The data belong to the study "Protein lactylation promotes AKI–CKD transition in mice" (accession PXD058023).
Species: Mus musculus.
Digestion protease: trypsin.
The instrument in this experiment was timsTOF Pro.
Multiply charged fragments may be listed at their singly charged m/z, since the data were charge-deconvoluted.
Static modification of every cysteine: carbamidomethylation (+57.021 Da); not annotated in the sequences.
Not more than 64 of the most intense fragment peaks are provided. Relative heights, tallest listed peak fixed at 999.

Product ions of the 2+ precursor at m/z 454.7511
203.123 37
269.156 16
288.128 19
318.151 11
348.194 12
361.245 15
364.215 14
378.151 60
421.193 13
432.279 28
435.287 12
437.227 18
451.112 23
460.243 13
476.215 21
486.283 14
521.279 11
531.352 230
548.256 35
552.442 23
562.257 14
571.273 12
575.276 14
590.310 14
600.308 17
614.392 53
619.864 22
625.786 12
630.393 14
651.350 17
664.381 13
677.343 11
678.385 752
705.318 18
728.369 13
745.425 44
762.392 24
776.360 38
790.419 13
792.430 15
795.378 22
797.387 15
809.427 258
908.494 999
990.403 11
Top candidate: VMM(ox)VAK(hib)K
Chance of being right: 85%
Formula: C39H73N9O11S2; Precursor error: +0.6 ppm; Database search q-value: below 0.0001; Protein: Protein disulfide-isomerase A3 (Pdia3, P27773); Residues: 283-289; Protein's organism: Mus musculus; Precursor neutral mass: 907.488 Da; Order taken from the database: none
Assigned peaks:
203.123 37 a2
269.156 16 ?
288.128 19 ?
318.151 11 M(ox)VA internal
348.194 12 ?
361.245 15 y2
364.215 14 ?
378.151 60 b3
421.193 13 ?
432.279 28 y3
435.287 12 ?
437.227 18 ?
451.112 23 ?
460.243 13 ?
476.215 21 ?
486.283 14 ?
521.279 11 ?
531.352 230 y4
548.256 35 b5
552.442 23 ?
562.257 14 ?
571.273 12 ?
575.276 14 ?
590.310 14 ?
600.308 17 ?
614.392 53 y5-CH4SO
619.864 22 ?
625.786 12 ?
630.393 14 ?
651.350 17 ?
664.381 13 ?
677.343 11 ?
678.385 752 y5
705.318 18 ?
728.369 13 ?
745.425 44 y6-CH4SO
762.392 24 b6
776.360 38 ?
790.419 13 ?
792.430 15 ?
795.378 22 ?
797.387 15 ?
809.427 258 y6
908.494 999 precursor
990.403 11 ?